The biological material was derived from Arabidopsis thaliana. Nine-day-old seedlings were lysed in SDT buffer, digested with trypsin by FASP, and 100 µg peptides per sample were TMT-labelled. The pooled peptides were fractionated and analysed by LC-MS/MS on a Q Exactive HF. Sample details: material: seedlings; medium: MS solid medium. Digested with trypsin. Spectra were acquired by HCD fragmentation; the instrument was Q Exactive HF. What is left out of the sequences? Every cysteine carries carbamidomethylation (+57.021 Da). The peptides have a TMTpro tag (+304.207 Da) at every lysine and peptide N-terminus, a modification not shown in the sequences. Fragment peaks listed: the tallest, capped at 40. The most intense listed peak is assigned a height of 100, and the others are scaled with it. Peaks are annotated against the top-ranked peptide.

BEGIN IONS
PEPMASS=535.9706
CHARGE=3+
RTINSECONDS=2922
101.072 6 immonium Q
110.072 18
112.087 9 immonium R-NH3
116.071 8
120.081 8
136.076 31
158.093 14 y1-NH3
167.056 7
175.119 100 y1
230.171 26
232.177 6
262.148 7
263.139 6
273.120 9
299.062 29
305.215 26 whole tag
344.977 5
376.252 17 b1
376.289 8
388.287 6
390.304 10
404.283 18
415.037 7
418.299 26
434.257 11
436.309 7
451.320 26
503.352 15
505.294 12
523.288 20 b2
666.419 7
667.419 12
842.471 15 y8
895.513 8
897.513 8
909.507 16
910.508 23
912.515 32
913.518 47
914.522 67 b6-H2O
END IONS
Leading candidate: AM[+15.9949]IQPALVTEGR
Match probability: 0.90
Mods: oxidation on M2
Elemental formula: C63[13C]7H121N17[15N]2O21S
Calculated monoisotopic mass: 1604.8881 Da
Bonds covered: 4 of 11
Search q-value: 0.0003
Measured neutral mass: 1604.890 Da